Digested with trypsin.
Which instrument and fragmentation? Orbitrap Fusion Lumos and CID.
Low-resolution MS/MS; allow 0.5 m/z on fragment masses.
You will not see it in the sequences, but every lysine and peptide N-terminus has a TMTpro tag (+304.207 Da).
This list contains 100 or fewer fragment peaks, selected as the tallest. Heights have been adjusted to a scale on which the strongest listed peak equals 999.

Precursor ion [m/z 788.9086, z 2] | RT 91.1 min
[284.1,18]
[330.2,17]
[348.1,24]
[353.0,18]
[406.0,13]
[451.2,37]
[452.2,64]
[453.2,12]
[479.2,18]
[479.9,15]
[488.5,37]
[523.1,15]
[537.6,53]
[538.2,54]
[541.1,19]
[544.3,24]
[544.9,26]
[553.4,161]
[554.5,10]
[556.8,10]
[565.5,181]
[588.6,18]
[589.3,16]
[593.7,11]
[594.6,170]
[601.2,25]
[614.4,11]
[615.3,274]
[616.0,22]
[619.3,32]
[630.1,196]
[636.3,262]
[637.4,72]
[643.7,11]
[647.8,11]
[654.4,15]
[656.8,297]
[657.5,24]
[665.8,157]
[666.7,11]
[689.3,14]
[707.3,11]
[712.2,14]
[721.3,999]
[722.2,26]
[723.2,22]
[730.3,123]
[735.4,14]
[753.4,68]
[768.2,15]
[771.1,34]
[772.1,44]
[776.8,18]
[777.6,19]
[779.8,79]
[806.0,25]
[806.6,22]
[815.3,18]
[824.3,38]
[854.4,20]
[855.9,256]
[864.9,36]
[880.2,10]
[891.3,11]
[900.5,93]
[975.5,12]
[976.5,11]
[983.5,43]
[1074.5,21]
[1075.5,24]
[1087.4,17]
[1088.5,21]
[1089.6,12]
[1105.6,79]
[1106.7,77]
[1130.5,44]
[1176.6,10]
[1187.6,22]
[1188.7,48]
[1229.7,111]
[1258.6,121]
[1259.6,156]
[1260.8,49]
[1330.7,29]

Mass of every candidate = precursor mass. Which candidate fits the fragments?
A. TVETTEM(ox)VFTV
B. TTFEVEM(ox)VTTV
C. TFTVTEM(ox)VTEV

Candidate C: TFTVTEM(ox)VTEV.

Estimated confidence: 99%
Ion assignments:
348.1: y3
553.4: b2
554.5: b2 13C
594.6: y5
636.3: b3-18
637.4: b3-18 13C
753.4: b4
983.5: b6
1130.5: b7
1229.7: b8
1330.7: b9